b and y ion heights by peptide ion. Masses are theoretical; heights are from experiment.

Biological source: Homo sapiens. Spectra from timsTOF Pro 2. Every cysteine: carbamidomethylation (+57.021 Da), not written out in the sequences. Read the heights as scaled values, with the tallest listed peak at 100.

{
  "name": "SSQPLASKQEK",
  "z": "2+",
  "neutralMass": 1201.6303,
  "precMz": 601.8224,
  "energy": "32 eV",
  "mz_values": [276.155, 303.130, 400.183, 404.214, 513.267, 532.309, 584.304, 619.341, 671.336, 690.378, 799.431, 803.462, 900.515, 927.489, 1028.573, 1056.532],
  "intensity_values": [7, 13, 10, 6, 5, 5, 5, 14, 4, 20, 3, 12, 100, 7, 4, 4],
  "label": ["y2", "b3", "b4", "y3", "b5", "y4", "b6", "y5", "b7", "y6", "b8", "y7", "y8", "b9", "y9", "b10"]
}

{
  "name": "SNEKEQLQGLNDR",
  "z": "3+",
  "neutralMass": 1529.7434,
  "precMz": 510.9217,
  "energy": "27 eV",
  "mz_values": [331.125, 358.664, 404.189, 415.206, 459.220, 479.235, 507.746, 517.273, 536.773, 574.294, 588.262, 600.820, 665.341, 702.353, 716.321, 722.363, 815.437, 829.405, 943.496, 957.464, 1014.485, 1072.538],
  "intensity_values": [9, 11, 18, 15, 20, 10, 13, 24, 13, 100, 11, 21, 27, 37, 50, 9, 10, 25, 16, 12, 4, 11],
  "label": ["b3", "b6(2+)", "y3", "b7(2+)", "b4", "b8(2+)", "b9(2+)", "y4", "y9(2+)", "y5", "b5", "y10(2+)", "y11(2+)", "y6", "b6", "y12(2+)", "y7", "b7", "y8", "b8", "b9", "y9"]
}

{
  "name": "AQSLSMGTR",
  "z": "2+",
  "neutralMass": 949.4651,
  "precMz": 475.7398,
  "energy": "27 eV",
  "mz_values": [287.135, 333.188, 400.219, 464.229, 487.251, 551.261, 664.345, 751.377, 879.435],
  "intensity_values": [4, 5, 3, 13, 11, 51, 25, 100, 4],
  "label": ["b3", "y3", "b4", "y4", "b5", "y5", "y6", "y7", "y8"]
}

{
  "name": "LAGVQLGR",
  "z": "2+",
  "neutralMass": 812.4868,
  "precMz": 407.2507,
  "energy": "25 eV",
  "mz_values": [232.140, 242.150, 341.218, 345.224, 469.277, 473.283, 572.352, 629.373, 700.410],
  "intensity_values": [18, 12, 17, 18, 7, 21, 23, 100, 84],
  "label": ["y2", "b3", "b4", "y3", "b5", "y4", "y5", "y6", "y7"]
}

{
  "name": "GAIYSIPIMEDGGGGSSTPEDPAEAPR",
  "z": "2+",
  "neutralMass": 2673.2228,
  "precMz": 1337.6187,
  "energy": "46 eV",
  "mz_values": [343.209, 605.329, 640.341, 755.368, 815.466, 981.464, 1169.543, 1304.619],
  "intensity_values": [21, 100, 34, 40, 39, 65, 55, 19],
  "label": ["y3", "b6", "y6", "y7", "b8", "y9", "y11", "b13"]
}

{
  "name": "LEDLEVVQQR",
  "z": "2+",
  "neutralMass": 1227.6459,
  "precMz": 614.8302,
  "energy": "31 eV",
  "mz_values": [243.134, 303.178, 358.161, 431.236, 471.245, 530.305, 600.288, 629.373, 699.356, 758.416, 798.424, 871.500, 926.483, 986.527, 1054.542, 1115.569],
  "intensity_values": [19, 13, 45, 65, 34, 53, 28, 70, 19, 100, 6, 38, 18, 42, 3, 16],
  "label": ["b2", "y2", "b3", "y3", "b4", "y4", "b5", "y5", "b6", "y6", "b7", "y7", "b8", "y8", "b9", "y9"]
}

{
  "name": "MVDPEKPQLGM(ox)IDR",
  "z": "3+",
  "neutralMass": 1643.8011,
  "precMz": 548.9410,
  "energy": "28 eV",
  "mz_values": [443.196, 607.287, 650.340, 700.333, 707.853, 757.388, 945.482, 1073.577],
  "intensity_values": [18, 12, 57, 29, 100, 29, 39, 34],
  "label": ["b4", "y5", "y11(2+)", "b6", "y12(2+)", "y13(2+)", "y8", "y9"]
}

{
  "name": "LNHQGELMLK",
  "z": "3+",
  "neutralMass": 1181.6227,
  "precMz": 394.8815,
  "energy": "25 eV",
  "mz_values": [228.134, 260.197, 365.193, 391.237, 478.255, 493.252, 504.321, 535.277, 550.273, 633.364, 679.316, 690.385, 792.400, 818.444, 923.440],
  "intensity_values": [87, 63, 54, 74, 91, 24, 68, 96, 100, 54, 55, 26, 26, 38, 63],
  "label": ["b2", "y2", "b3", "y3", "y8(2+)", "b4", "y4", "y9(2+)", "b5", "y5", "b6", "y6", "b7", "y7", "b8"]
}

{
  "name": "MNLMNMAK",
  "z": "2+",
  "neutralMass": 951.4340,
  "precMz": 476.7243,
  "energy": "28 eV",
  "mz_values": [218.150, 246.091, 349.190, 359.175, 463.233, 490.215, 594.274, 604.258, 707.358, 735.299, 821.401],
  "intensity_values": [7, 10, 12, 19, 32, 5, 71, 13, 69, 3, 100],
  "label": ["y2", "b2", "y3", "b3", "y4", "b4", "y5", "b5", "y6", "b6", "y7"]
}

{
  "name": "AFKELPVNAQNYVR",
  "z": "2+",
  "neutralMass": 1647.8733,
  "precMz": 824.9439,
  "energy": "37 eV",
  "mz_values": [347.208, 476.250, 551.294, 589.334, 686.387, 750.389, 785.456, 864.432, 899.499, 963.501, 970.536, 1060.553, 1098.594, 1173.637, 1302.680, 1474.769],
  "intensity_values": [41, 73, 39, 67, 35, 42, 53, 17, 8, 35, 30, 100, 20, 16, 16, 33],
  "label": ["b3", "b4", "y4", "b5", "b6", "y6", "b7", "y7", "b8", "y8", "b9", "y9", "b10", "y10", "y11", "b13"]
}

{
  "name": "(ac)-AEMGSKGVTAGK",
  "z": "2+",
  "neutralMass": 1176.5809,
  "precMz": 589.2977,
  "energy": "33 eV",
  "mz_values": [243.098, 275.171, 374.138, 376.219, 431.159, 475.287, 518.192, 532.309, 660.404, 703.308, 747.436, 802.376, 804.457, 903.424, 935.498, 974.461, 1031.483, 1064.541],
  "intensity_values": [52, 65, 49, 80, 20, 57, 30, 100, 45, 57, 37, 24, 94, 32, 48, 48, 25, 30],
  "label": ["b2", "y3", "b3", "y4", "b4", "y5", "b5", "y6", "y7", "b7", "y8", "b8", "y9", "b9", "y10", "b10", "b11", "y11"]
}

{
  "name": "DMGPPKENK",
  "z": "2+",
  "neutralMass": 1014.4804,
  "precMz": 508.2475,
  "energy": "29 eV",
  "mz_values": [247.075, 261.156, 304.096, 401.149, 615.346, 626.297, 712.399, 755.339, 769.420, 869.382],
  "intensity_values": [96, 53, 36, 41, 71, 37, 70, 40, 100, 8],
  "label": ["b2", "y2", "b3", "b4", "y5", "b6", "y6", "b7", "y7", "b8"]
}

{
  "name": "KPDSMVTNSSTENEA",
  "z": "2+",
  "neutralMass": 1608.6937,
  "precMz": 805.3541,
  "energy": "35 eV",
  "mz_values": [333.140, 341.182, 428.214, 462.183, 559.254, 563.231, 650.263, 658.323, 737.295, 759.371, 851.338, 873.413, 952.385, 960.445, 1047.478, 1051.454, 1148.525, 1277.568, 1391.611],
  "intensity_values": [33, 14, 13, 26, 26, 18, 14, 100, 15, 20, 13, 26, 24, 24, 22, 14, 23, 27, 7],
  "label": ["y3", "b3", "b4", "y4", "b5", "y5", "y6", "b6", "y7", "b7", "y8", "b8", "y9", "b9", "b10", "y10", "b11", "b12", "b13"]
}